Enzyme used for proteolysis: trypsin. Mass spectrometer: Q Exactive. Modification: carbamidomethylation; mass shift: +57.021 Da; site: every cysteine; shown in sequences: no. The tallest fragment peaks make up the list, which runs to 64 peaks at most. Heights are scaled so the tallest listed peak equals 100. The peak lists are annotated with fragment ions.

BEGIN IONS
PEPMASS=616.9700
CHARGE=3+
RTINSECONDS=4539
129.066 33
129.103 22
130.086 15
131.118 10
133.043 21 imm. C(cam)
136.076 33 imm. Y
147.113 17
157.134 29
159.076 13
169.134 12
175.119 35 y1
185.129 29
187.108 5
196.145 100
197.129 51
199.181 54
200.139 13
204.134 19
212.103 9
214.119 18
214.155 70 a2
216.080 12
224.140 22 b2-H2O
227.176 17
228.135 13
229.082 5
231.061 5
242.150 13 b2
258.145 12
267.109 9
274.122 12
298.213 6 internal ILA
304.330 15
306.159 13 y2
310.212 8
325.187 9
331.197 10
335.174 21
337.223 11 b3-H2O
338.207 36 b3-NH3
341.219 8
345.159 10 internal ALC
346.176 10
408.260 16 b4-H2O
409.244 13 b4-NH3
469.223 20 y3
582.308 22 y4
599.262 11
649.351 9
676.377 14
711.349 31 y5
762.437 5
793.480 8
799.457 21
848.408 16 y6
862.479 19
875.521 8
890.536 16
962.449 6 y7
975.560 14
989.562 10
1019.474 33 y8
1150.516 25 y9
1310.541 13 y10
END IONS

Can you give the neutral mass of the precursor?
1847.888 Da, from (m/z − 1.00728) × 3.

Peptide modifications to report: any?
No.

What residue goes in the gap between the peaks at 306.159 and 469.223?
Spacing 163.064 -> tyrosine (Y), residue mass 163.063.

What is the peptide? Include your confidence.
QILALCMGNHELYMR
How sure: 99%
Apparently also in the isolation window: SAVLSVVAFSPR, 2+, precursor 616.85. Ions: b2 159.08, b3 258.15, y6 676.38, y8 862.48, y9 975.56